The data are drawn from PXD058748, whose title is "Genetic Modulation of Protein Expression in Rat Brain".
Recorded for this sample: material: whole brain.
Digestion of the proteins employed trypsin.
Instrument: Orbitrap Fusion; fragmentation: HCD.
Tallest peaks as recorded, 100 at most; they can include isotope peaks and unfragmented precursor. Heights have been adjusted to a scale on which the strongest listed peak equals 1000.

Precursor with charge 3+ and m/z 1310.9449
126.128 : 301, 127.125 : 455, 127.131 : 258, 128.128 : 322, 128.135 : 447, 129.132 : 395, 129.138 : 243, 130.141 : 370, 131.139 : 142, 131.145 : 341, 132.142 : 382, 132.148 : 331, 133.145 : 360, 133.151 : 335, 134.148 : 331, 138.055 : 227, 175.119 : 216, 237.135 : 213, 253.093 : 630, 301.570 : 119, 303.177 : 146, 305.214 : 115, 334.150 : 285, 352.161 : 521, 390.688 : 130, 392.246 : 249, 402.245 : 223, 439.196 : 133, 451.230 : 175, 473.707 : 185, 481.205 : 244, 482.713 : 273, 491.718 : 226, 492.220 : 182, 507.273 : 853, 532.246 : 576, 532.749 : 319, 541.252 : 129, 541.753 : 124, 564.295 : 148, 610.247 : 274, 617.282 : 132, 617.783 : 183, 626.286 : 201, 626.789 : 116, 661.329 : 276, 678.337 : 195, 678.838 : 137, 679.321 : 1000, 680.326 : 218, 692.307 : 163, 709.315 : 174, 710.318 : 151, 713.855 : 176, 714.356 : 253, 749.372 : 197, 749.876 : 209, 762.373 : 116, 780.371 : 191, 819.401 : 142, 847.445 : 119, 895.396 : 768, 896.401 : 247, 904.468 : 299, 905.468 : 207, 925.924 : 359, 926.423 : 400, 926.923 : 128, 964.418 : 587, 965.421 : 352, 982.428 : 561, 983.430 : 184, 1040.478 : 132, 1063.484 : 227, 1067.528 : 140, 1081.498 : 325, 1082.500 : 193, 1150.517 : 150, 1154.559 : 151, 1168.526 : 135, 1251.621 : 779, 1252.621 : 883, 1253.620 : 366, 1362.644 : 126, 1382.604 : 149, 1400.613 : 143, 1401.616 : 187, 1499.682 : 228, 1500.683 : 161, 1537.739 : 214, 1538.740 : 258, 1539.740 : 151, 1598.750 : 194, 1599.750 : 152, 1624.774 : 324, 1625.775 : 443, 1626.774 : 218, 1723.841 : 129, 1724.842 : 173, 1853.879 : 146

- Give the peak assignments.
  175.119 is y1, 303.177 is y2, 402.245 is y3, 847.445 is y8, 904.468 is y9, 1067.528 is y10, 1154.559 is y11, 1251.621 is y12, 1537.739 is y15, 1624.774 is y16, 1723.841 is y17, 392.246 is b1, 507.273 is b2, 564.295 is b3, 679.321 is b4, 780.371 is b5, 895.396 is b6, 982.428 is b7, 1081.498 is b8, 1168.526 is b9, 1400.613 is b11, 1499.682 is b12, 1598.750 is b13, 925.924 is b15++, 1362.644 is y13-NH3, 964.418 is b7-H2O, 1063.484 is b8-H2O, 1150.517 is b9-H2O, 1382.604 is b11-H2O, 237.135 is int(VH), 253.093 is int(HD), 352.161 is int(VHD), 451.230 is int(VVHD), 481.205 is int(HDVE), 305.214 is tag ion, 126.128 is reporter ion, 127.125 is reporter ion, 127.131 is reporter ion, 128.128 is reporter ion, 128.135 is reporter ion, 129.132 is reporter ion, 129.138 is reporter ion, 130.141 is reporter ion, 131.139 is reporter ion, 131.145 is reporter ion, 132.142 is reporter ion, 132.148 is reporter ion, 133.145 is reporter ion, 133.151 is reporter ion, 134.148 is reporter ion, 680.326 is b4 13C, 896.401 is b6 13C, 905.468 is y9 13C, 926.423 is b15++ 13C, 926.923 is b15++ 13C2, 965.421 is b7-H2O 13C, 983.430 is b7 13C, 1082.500 is b8 13C, 1252.621 is y12 13C, 1253.620 is y12 13C2, 1401.616 is b11 13C, 1500.683 is b12 13C, 1538.740 is y15 13C, 1539.740 is y15 13C2, 1599.750 is b13 13C, 1625.775 is y16 13C, 1626.774 is y16 13C2, 1724.842 is y17 13C

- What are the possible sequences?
  (tmtpro)-SDGDTDSVSTMVVHDVEEVSGTQPSYGGGTMVVQR
Confidence: very high
Also possible: none

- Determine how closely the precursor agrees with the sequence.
  m/z calculated: 1310.9479. Resulting error: -2.3 ppm.

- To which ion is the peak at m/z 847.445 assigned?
  m/z 847.445 is identified as y8, representing the last 8 residues (GGTMVVQR), charge 1+.

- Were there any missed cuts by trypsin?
  Missed sites: 0.

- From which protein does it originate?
  Misshapen-like kinase 1 (Mink1, F1LP90), residues 860 to 894.